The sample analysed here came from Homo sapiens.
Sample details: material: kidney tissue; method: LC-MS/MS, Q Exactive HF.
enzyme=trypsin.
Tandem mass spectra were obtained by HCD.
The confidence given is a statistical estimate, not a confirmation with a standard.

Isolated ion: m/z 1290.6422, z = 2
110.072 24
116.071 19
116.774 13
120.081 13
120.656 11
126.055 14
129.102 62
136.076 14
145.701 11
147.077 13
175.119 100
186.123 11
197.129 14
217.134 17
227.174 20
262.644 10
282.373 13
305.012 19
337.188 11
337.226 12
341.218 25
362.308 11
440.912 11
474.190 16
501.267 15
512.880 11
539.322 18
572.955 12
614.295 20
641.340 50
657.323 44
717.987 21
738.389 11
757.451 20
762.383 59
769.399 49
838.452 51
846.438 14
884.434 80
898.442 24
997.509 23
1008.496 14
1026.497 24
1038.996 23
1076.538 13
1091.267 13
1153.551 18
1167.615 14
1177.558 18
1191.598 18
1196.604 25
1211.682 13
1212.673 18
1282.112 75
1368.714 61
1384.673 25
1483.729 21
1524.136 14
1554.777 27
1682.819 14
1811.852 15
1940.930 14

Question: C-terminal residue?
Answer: R = arginine.

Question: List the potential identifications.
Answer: LINYHQEQAVNC[+57.0215]LLGNVFYER
Estimated probability: 0.99

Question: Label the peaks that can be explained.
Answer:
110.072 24 imm. H
116.071 19 ?
116.774 13 ?
120.081 13 imm. F
120.656 11 ?
126.055 14 ?
129.102 62 ?
136.076 14 imm. Y
145.701 11 ?
147.077 13 ?
175.119 100 y1
186.123 11 ?
197.129 14 ?
217.134 17 ?
227.174 20 b2
262.644 10 ?
282.373 13 ?
305.012 19 ?
337.188 11 ?
337.226 12 ?
341.218 25 b3
362.308 11 ?
440.912 11 ?
474.190 16 ?
501.267 15 ?
512.880 11 ?
539.322 18 ?
572.955 12 ?
614.295 20 y4
641.340 50 b5
657.323 44 ?
717.987 21 ?
738.389 11 ?
757.451 20 ?
762.383 59 ?
769.399 49 b6
838.452 51 ?
846.438 14 ?
884.434 80 y7
898.442 24 b7
997.509 23 y8
1008.496 14 b8-18
1026.497 24 b8
1038.996 23 y17(2+)
1076.538 13 ?
1091.267 13 ?
1153.551 18 ?
1167.615 14 ?
1177.558 18 y19(2+)
1191.598 18 ?
1196.604 25 b10
1211.682 13 ?
1212.673 18 ?
1282.112 75 precursor-17(2+)
1368.714 61 ?
1384.673 25 y11
1483.729 21 y12
1524.136 14 ?
1554.777 27 y13
1682.819 14 y14
1811.852 15 y15
1940.930 14 ?

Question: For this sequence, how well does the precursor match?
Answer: The m/z should be 1290.6368 in theory, so the error is +4.2 ppm.